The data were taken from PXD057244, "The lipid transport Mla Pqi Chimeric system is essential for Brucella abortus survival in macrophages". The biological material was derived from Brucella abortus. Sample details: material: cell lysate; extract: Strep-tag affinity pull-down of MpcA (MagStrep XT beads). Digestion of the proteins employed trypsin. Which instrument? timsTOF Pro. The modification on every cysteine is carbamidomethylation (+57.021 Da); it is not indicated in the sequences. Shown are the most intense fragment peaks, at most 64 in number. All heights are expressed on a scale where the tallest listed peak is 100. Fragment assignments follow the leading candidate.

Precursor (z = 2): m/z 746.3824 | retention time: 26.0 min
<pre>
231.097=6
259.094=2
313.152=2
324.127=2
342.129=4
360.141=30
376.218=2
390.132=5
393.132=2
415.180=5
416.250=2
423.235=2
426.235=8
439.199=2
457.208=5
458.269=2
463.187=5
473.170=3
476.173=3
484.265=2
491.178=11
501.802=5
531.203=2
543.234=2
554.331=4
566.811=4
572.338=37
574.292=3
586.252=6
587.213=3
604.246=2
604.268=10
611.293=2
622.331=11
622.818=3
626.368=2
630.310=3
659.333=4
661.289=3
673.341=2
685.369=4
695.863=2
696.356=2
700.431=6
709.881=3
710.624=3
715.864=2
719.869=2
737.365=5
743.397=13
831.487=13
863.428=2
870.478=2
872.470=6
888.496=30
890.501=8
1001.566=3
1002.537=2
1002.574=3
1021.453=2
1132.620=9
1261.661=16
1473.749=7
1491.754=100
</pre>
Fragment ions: 572.338 y5, 700.431 y6, 831.487 y7, 888.496 y8, 1001.566 y9, 1132.620 y10, 566.811 y10^2, 1261.661 y11, 695.863 y12^2, 231.097 b2, 360.141 b3, 491.178 b4, 604.268 b5, 661.289 b6, 673.341 b12^2, 458.269 y4-NH3, 554.331 y5-H2O, 870.478 y8-H2O, 622.331 y11-H2O^2, 622.818 y11-NH3^2, 342.129 b3-H2O, 473.170 b4-H2O, 586.252 b5-H2O, 463.187 a4, 737.365 prec-H2O^2, 1491.754 prec, 259.094 EE internal, 313.152 PNT internal, 390.132 EEM internal, 426.235 PNTL internal, 1002.574 y9 isotope
Best match: TEEMLGMKPNTLK (confidence 99%)
Monoisotopic mass: 1490.7473 Da
Intensity explained: 75%
Backbone bonds with an ion: 9 of 12
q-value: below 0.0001
Protein's organism: Brucella abortus
Neutral mass: 1490.750 Da
Order not fixed by the main ion series: P9-L12